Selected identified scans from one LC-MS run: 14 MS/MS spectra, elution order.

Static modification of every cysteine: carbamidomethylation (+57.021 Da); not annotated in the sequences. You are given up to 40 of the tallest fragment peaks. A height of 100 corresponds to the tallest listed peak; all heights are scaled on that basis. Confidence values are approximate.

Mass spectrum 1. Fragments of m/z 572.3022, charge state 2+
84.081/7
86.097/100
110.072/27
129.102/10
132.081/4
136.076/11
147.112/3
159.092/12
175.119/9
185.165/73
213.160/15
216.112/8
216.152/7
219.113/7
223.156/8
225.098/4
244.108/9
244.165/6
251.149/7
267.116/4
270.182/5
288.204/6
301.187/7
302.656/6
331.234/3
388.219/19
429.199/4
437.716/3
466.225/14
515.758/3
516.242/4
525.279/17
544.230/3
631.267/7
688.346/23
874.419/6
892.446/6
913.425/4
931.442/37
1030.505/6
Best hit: IVGWYHSGPK
Certainty: confident, 99%
Runners-up: nothing close
Modifications: none; Formula: C55H78N14O13; Calculated monoisotopic mass: 1142.5873 Da; Matched intensity: 85%; Cleavages seen: 9 of 9
Labelled peaks: [(147.112, "y1"), (244.165, "y2"), (301.187, "y3"), (388.219, "y4"), (525.279, "y5"), (688.346, "y6"), (874.419, "y7"), (437.716, "y7++"), (931.442, "y8"), (466.225, "y8++"), (1030.505, "y9"), (515.758, "y9++"), (213.160, "b2"), (270.182, "b3"), (129.102, "y1-H2O"), (429.199, "y7-NH3++"), (913.425, "y8-H2O"), (185.165, "a2"), (216.112, "internal-GW-CO"), (225.098, "internal-HS"), (244.108, "internal-GW"), (544.230, "internal-GWYH"), (84.081, "K-NH3 immonium"), (86.097, "L/I immonium"), (110.072, "H immonium"), (136.076, "Y immonium"), (159.092, "W immonium")]

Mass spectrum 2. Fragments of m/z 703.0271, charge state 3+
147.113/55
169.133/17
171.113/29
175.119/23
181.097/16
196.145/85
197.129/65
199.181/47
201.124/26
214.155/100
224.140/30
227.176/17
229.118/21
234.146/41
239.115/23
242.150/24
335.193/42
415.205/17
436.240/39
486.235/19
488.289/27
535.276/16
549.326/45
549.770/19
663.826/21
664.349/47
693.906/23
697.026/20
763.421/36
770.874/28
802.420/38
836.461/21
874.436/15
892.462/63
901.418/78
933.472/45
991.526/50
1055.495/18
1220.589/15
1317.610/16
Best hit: QIFDSRGNPTVEVDLTTSK
Certainty: confident, 99%
Runners-up: nothing close
Modifications: none; Formula: C90H147N25O33; Calculated monoisotopic mass: 2106.0593 Da; Matched intensity: 66%; Cleavages seen: 11 of 18
Labelled peaks: [(147.113, "y1"), (234.146, "y2"), (335.193, "y3"), (436.240, "y4"), (549.326, "y5"), (664.349, "y6"), (763.421, "y7"), (892.462, "y8"), (991.526, "y9"), (802.420, "y15++"), (933.472, "y17++"), (242.150, "b2"), (224.140, "b2-H2O"), (486.235, "b4-H2O"), (901.418, "b8-NH3"), (549.770, "b10-H2O++"), (663.826, "b12-H2O++"), (770.874, "b14-H2O++"), (214.155, "a2"), (697.026, "prec-H2O+++"), (201.124, "internal-TV"), (229.118, "internal-VE"), (415.205, "internal-SRGN")]

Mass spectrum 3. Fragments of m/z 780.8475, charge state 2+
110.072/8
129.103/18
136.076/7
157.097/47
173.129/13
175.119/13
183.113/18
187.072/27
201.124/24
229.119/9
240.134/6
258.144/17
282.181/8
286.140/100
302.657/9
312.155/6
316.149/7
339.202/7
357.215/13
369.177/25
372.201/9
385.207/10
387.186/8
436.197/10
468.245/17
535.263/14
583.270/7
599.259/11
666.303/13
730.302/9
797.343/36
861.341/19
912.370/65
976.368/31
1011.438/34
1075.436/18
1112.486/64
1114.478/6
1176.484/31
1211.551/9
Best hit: VGEVTVDMMYGGM[+15.9949]R
Certainty: fairly confident, 95%
Runners-up: nothing close
Modifications: oxidation on M13; Formula: C64H105N17O22S3; Calculated monoisotopic mass: 1559.6782 Da; Matched intensity: 90%; Cleavages seen: 10 of 13
Labelled peaks: [(175.119, "y1"), (436.197, "y4"), (599.259, "y5"), (730.302, "y6"), (861.341, "y7"), (976.368, "y8"), (1075.436, "y9"), (1176.484, "y10"), (157.097, "b2"), (286.140, "b3"), (385.207, "b4"), (372.201, "y4-CH4SO"), (535.263, "y5-CH4SO"), (666.303, "y6-CH4SO"), (797.343, "y7-CH4SO"), (912.370, "y8-CH4SO"), (1011.438, "y9-CH4SO"), (1112.486, "y10-CH4SO"), (1211.551, "y11-CH4SO"), (468.245, "b5-H2O"), (129.103, "a2"), (258.144, "a3"), (357.215, "a4"), (173.129, "internal-VT-CO"), (183.113, "internal-VT-H2O"), (187.072, "internal-GE"), (201.124, "internal-VT"), (229.119, "internal-EV"), (316.149, "internal-TVD"), (387.186, "internal-GEVT"), (136.076, "Y immonium")]

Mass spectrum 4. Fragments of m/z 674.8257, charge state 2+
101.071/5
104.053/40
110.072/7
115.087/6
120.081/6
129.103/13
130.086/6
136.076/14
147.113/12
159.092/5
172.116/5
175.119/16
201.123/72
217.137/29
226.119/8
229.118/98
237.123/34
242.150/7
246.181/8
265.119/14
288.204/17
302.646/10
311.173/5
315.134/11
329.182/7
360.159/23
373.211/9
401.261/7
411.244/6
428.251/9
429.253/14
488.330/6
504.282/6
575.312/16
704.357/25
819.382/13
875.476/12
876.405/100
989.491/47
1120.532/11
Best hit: DLMIGDEASELR
Certainty: confident, 99%
Runners-up: nothing close
Modifications: none; Formula: C55H93N15O22S; Calculated monoisotopic mass: 1347.6340 Da; Matched intensity: 64%; Cleavages seen: 9 of 11
Labelled peaks: [(175.119, "y1"), (288.204, "y2"), (504.282, "y4"), (575.312, "y5"), (704.357, "y6"), (819.382, "y7"), (876.405, "y8"), (989.491, "y9"), (1120.532, "y10"), (229.118, "b2"), (360.159, "b3"), (201.123, "a2"), (104.053, "M immonium")]

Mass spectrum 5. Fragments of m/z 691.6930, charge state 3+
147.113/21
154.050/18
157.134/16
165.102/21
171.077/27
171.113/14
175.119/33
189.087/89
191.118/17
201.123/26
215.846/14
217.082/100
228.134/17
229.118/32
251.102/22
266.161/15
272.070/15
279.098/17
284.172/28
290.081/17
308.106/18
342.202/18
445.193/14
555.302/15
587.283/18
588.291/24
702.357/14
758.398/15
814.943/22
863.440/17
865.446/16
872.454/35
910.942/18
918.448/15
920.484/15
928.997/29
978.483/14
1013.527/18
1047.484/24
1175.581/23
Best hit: SEIDLLNIKETFDRDHK
Certainty: confident, 99%
Runners-up: nothing close
Modifications: none; Formula: C90H145N25O31; Calculated monoisotopic mass: 2072.0538 Da; Matched intensity: 61%; Cleavages seen: 10 of 16
Labelled peaks: [(147.113, "y1"), (284.172, "y2"), (555.302, "y4"), (918.448, "y7"), (1047.484, "y8"), (1175.581, "y9"), (588.291, "y9++"), (758.398, "y12++"), (814.943, "y13++"), (872.454, "y14++"), (928.997, "y15++"), (217.082, "b2"), (445.193, "b4"), (266.161, "y2-H2O"), (920.484, "y15-NH3++"), (189.087, "a2"), (201.123, "internal-ID-CO"), (228.134, "internal-LN"), (229.118, "internal-ID"), (342.202, "internal-IDL")]

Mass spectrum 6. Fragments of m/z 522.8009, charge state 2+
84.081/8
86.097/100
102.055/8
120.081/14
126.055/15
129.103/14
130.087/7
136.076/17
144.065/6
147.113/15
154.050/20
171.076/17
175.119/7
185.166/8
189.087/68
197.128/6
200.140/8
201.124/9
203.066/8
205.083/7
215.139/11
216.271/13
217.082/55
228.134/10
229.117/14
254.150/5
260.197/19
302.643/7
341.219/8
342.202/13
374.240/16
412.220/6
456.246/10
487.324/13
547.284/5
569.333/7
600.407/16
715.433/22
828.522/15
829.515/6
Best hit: SEIDLLNIK
Certainty: confident, 99%
Runners-up: nothing close
Modifications: none; Formula: C46H81N11O16; Calculated monoisotopic mass: 1043.5863 Da; Matched intensity: 71%; Cleavages seen: 7 of 8
Labelled peaks: [(147.113, "y1"), (260.197, "y2"), (374.240, "y3"), (487.324, "y4"), (600.407, "y5"), (715.433, "y6"), (828.522, "y7"), (217.082, "b2"), (129.103, "y1-H2O"), (130.087, "y1-NH3"), (189.087, "a2"), (200.140, "internal-LN-CO"), (201.124, "internal-ID-CO"), (228.134, "internal-LN"), (229.117, "internal-ID"), (341.219, "internal-LLN"), (342.202, "internal-IDL"), (456.246, "internal-DLLN"), (84.081, "K-NH3 immonium"), (86.097, "L/I immonium"), (102.055, "E immonium")]

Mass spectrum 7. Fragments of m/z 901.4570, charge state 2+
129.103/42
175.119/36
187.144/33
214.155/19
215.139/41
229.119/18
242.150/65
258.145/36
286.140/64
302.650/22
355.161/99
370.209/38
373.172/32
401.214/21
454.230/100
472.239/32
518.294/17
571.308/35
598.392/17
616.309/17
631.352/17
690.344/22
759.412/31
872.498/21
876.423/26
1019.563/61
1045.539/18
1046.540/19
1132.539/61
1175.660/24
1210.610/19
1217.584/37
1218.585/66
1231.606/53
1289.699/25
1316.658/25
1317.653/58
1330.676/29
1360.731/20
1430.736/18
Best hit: [+42.0106]-SGVSVVVGAQWGDEGKGK
Certainty: fairly confident, 90%
Runners-up: nothing close
Modifications: acetylation on the N-terminus; Formula: C78H124N22O27; Calculated monoisotopic mass: 1800.9006 Da; Matched intensity: 46%; Cleavages seen: 8 of 17
Labelled peaks: [(518.294, "y5"), (690.344, "y7"), (876.423, "y8"), (1132.539, "y11"), (1231.606, "y12"), (616.309, "y12++"), (1330.676, "y13"), (286.140, "b3"), (373.172, "b4"), (472.239, "b5"), (571.308, "b6"), (129.103, "y1-H2O"), (355.161, "b4-H2O"), (454.230, "b5-H2O"), (258.145, "a3")]
Probably mixed in: TLVEANGVFIQAGSQIR, 2+, precursor 902.00. Ions: y1 175.119, b2 215.139, y6 631.352, y7 759.412, y8 872.498, y9 1019.563, y11 1175.660, y12 1289.699, y13 1360.731

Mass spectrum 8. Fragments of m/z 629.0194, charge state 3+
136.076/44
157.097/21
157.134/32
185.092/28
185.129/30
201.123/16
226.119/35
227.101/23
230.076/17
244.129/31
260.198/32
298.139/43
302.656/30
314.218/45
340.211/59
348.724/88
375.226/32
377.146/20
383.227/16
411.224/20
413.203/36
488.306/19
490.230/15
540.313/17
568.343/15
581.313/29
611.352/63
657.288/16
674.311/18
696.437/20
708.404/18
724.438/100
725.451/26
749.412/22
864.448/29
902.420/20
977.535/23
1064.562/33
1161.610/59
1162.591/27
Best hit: KGKPEAIPSLDNFIDKL
Certainty: confident, 99%
Runners-up: nothing close
Modifications: none; Formula: C86H141N21O26; Calculated monoisotopic mass: 1884.0357 Da; Matched intensity: 53%; Cleavages seen: 11 of 16
Labelled peaks: [(260.198, "y2"), (375.226, "y3"), (488.306, "y4"), (749.412, "y6"), (864.448, "y7"), (977.535, "y8"), (1064.562, "y9"), (1161.610, "y10"), (581.313, "y10++"), (314.218, "b3"), (540.313, "b5"), (611.352, "b6"), (724.438, "b7"), (696.437, "a7"), (298.139, "internal-PEA"), (377.146, "internal-DNF"), (411.224, "internal-PEAI"), (413.203, "internal-PSLD"), (490.230, "internal-LDNF"), (674.311, "internal-PSLDNF")]

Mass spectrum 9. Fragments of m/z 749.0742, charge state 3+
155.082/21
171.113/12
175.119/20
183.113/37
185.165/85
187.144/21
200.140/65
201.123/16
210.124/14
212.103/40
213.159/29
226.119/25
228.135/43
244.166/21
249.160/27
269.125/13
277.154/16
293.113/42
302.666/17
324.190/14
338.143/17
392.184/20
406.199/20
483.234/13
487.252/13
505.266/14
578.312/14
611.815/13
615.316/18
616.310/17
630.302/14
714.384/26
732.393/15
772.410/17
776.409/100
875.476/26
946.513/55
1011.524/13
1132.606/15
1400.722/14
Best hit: QVIYEVIGPNSVAVPTHFFK
Certainty: fairly confident, 90%
Runners-up: nothing close
Modifications: none; Formula: C107H161N25O28; Calculated monoisotopic mass: 2244.1943 Da; Matched intensity: 75%; Cleavages seen: 8 of 19
Labelled peaks: [(578.312, "y4"), (776.409, "y6"), (875.476, "y7"), (946.513, "y8"), (1132.606, "y10"), (1400.722, "y13"), (228.135, "b2"), (732.393, "b6"), (277.154, "y2-NH3"), (210.124, "b2-H2O"), (324.190, "b3-NH3"), (487.252, "b4-NH3"), (615.316, "b5-H2O"), (714.384, "b6-H2O"), (200.140, "a2"), (155.082, "internal-GP"), (171.113, "internal-IG"), (185.165, "internal-VI-CO"), (212.103, "internal-PN"), (213.159, "internal-VI"), (269.125, "internal-GPN"), (293.113, "internal-YE"), (392.184, "internal-YEV"), (406.199, "internal-IYE"), (483.234, "internal-PTHF"), (505.266, "internal-VIYE"), (630.302, "internal-PTHFF")]

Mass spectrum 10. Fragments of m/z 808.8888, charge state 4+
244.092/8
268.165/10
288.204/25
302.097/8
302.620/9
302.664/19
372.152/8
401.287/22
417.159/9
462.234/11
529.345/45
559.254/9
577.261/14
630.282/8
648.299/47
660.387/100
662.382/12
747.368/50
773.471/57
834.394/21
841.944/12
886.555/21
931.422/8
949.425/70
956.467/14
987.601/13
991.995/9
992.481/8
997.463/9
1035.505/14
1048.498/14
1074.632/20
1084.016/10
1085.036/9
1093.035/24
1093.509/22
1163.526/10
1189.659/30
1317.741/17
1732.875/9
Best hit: KAFDDAVSDVDSANDDSYKDSTLIMQLLR
Certainty: confident, 99%
Runners-up: nothing close
Modifications: none; Formula: C137H218N36O52S; Calculated monoisotopic mass: 3231.5242 Da; Matched intensity: 83%; Cleavages seen: 20 of 28
Labelled peaks: [(288.204, "y2"), (401.287, "y3"), (529.345, "y4"), (660.387, "y5"), (773.471, "y6"), (886.555, "y7"), (987.601, "y8"), (1074.632, "y9"), (1189.659, "y10"), (841.944, "y14++"), (956.467, "y16++"), (991.995, "y17++"), (1035.505, "y18++"), (1093.035, "y19++"), (462.234, "b4"), (577.261, "b5"), (648.299, "b6"), (747.368, "b7"), (834.394, "b8"), (949.425, "b9"), (1048.498, "b10"), (1163.526, "b11"), (1084.016, "y19-H2O++"), (559.254, "b5-H2O"), (630.282, "b6-H2O"), (931.422, "b9-H2O"), (302.097, "internal-DDA"), (417.159, "internal-SDVD")]

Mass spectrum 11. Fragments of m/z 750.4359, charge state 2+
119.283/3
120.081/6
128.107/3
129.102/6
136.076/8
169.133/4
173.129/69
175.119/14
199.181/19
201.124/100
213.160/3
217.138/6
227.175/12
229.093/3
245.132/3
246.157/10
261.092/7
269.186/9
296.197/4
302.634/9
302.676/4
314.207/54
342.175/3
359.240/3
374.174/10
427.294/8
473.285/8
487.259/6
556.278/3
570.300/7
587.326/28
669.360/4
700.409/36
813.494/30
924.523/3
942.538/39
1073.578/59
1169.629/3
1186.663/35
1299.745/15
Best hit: TVIIMELINNIAR
Certainty: confident, 99%
Runners-up: nothing close
Modifications: none; Formula: C66H118N18O19S; Calculated monoisotopic mass: 1498.8541 Da; Matched intensity: 92%; Cleavages seen: 11 of 12
Labelled peaks: [(175.119, "y1"), (246.157, "y2"), (359.240, "y3"), (473.285, "y4"), (587.326, "y5"), (700.409, "y6"), (813.494, "y7"), (942.538, "y8"), (1073.578, "y9"), (1186.663, "y10"), (1299.745, "y11"), (201.124, "b2"), (314.207, "b3"), (427.294, "b4"), (570.300, "y5-NH3"), (924.523, "y8-H2O"), (1169.629, "y10-NH3"), (296.197, "b3-H2O"), (669.360, "b6-H2O"), (173.129, "a2"), (199.181, "internal-II-CO"), (213.160, "internal-VI"), (217.138, "internal-IM-CO"), (227.175, "internal-II"), (229.093, "internal-NN"), (245.132, "internal-IM"), (261.092, "internal-ME"), (342.175, "internal-INN"), (374.174, "internal-IME"), (487.259, "internal-IIME")]

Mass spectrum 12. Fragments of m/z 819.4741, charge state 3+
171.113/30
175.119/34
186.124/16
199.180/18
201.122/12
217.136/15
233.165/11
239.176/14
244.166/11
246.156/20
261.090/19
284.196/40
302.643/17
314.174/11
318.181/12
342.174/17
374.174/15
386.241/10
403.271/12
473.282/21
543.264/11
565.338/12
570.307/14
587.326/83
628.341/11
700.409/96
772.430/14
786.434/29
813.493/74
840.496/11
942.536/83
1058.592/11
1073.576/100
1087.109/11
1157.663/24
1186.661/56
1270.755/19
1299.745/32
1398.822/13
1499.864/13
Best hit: IGLFGGAGVGKTVIIMELINNIAR
Certainty: confident, 99%
Runners-up: nothing close
Modifications: none; Formula: C111H190N30O30S; Calculated monoisotopic mass: 2455.3985 Da; Matched intensity: 82%; Cleavages seen: 15 of 23
Labelled peaks: [(175.119, "y1"), (246.156, "y2"), (473.282, "y4"), (587.326, "y5"), (700.409, "y6"), (813.493, "y7"), (942.536, "y8"), (1073.576, "y9"), (1186.661, "y10"), (1299.745, "y11"), (1398.822, "y12"), (1499.864, "y13"), (1087.109, "y21++"), (171.113, "b2"), (284.196, "b3"), (772.430, "b9"), (1058.592, "b12"), (1157.663, "b13"), (1270.755, "b14"), (186.124, "internal-GK"), (201.122, "internal-TV"), (261.090, "internal-ME"), (318.181, "internal-GLF"), (342.174, "internal-INN"), (374.174, "internal-IME"), (386.241, "internal-VGKT")]

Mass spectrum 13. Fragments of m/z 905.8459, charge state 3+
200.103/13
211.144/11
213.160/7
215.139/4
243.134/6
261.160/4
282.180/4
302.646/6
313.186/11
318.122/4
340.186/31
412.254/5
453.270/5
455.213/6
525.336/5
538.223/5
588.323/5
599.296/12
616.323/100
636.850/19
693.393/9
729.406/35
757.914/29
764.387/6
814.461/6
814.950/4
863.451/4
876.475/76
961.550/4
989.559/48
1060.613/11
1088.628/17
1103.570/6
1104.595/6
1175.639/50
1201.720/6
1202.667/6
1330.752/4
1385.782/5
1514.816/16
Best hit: AQLVLIAHDVDPIEIVLFLPALCR
Certainty: confident, 99%
Runners-up: nothing close
Modifications: only the fixed ones; Formula: C126H207N31O33S; Calculated monoisotopic mass: 2714.5193 Da; Matched intensity: 93%; Cleavages seen: 15 of 23
Labelled peaks: [(616.323, "y5"), (729.406, "y6"), (876.475, "y7"), (989.559, "y8"), (1088.628, "y9"), (1201.720, "y10"), (1330.752, "y11"), (200.103, "b2"), (313.186, "b3"), (412.254, "b4"), (525.336, "b5"), (961.550, "b9"), (1060.613, "b10"), (1175.639, "b11"), (588.323, "b11++"), (636.850, "b12++"), (1385.782, "b13"), (693.393, "b13++"), (1514.816, "b14"), (757.914, "b14++"), (814.461, "b15++"), (318.122, "y2-NH3"), (599.296, "y5-NH3"), (211.144, "internal-PI"), (213.160, "internal-LV"), (215.139, "internal-IE-CO"), (243.134, "internal-IE"), (261.160, "internal-LF"), (282.180, "internal-LPA"), (340.186, "internal-PIE"), (453.270, "internal-PIEI"), (455.213, "internal-DPIE")]

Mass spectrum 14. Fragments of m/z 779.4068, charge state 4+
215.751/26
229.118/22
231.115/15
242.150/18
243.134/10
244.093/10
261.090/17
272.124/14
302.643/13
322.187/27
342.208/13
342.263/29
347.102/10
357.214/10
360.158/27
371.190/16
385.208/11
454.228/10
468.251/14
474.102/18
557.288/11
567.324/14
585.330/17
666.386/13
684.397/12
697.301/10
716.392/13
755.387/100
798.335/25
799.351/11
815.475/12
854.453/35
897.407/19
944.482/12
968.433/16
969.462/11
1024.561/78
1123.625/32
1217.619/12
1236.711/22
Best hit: TVLDGVVMELQDCAFTVLVGIVPTHCLK
Certainty: fairly confident, 90%
Runners-up: nothing close
Modifications: only the fixed ones; Formula: C138H228N34O41S3; Calculated monoisotopic mass: 3113.5963 Da; Matched intensity: 66%; Cleavages seen: 9 of 27
Labelled peaks: [(557.288, "y4"), (755.387, "y6"), (854.453, "y7"), (1024.561, "y9"), (1123.625, "y10"), (1236.711, "y11"), (585.330, "b6"), (684.397, "b7"), (944.482, "b9"), (468.251, "b5-H2O"), (567.324, "b6-H2O"), (666.386, "b7-H2O"), (229.118, "internal-LD"), (231.115, "internal-VM"), (242.150, "internal-LQ"), (243.134, "internal-EL"), (244.093, "internal-QD"), (261.090, "internal-ME"), (272.124, "internal-DGV"), (347.102, "internal-DCA"), (360.158, "internal-VME"), (371.190, "internal-ELQ"), (385.208, "internal-VLDG")]

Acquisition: Sample: Echinococcus multilocularis. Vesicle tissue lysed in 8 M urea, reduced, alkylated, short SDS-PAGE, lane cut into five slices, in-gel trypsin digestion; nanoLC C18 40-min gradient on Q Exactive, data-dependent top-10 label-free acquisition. Conditions of this sample: material: metacestode vesicle tissue; method: nanoLC C18, Q Exactive, data-dependent label-free. For digestion, trypsin was used. The spectra were recorded with HCD fragmentation.